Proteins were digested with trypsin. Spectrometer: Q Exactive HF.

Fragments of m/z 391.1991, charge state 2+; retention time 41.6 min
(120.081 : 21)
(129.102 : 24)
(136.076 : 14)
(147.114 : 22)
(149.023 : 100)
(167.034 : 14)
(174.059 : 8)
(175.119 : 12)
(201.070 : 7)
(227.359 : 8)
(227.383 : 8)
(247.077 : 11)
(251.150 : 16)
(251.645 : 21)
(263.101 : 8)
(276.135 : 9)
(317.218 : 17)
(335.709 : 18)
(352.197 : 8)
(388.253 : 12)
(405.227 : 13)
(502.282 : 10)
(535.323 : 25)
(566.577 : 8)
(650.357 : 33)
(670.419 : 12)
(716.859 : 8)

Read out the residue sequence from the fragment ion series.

Neutral mass 780.384 Da (precursor m/z 391.1991, 2+).

y series, read from the C-terminus, starting from water plus a proton (19.018):
y1 147.114: +128.096 = K
y3 317.218: +170.104 = maybe A + V, or G + L/I; order not shown
y4 388.253: +71.035 = A
y5 535.323: +147.070 = F
y6 650.357: +115.034 = D
Remaining mass between the last y ion and MH+: 131.03 = M

From these steps alone: MDFA(170.104 Da)K.

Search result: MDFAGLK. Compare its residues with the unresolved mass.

- GL: calculated 170.106, observed 170.104
Its calculated mass is 780.384 Da, and the precursor gives 780.384.

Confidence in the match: 99%
Interpreted peaks: 147.114 y1 +K | 317.218 y3 +GL | 388.253 y4 +A | 535.323 y5 +F | 650.357 y6 +D | 247.077 b2 +MD | 129.102 y1-18 | 276.135 internal FAG | 120.081 Imm-F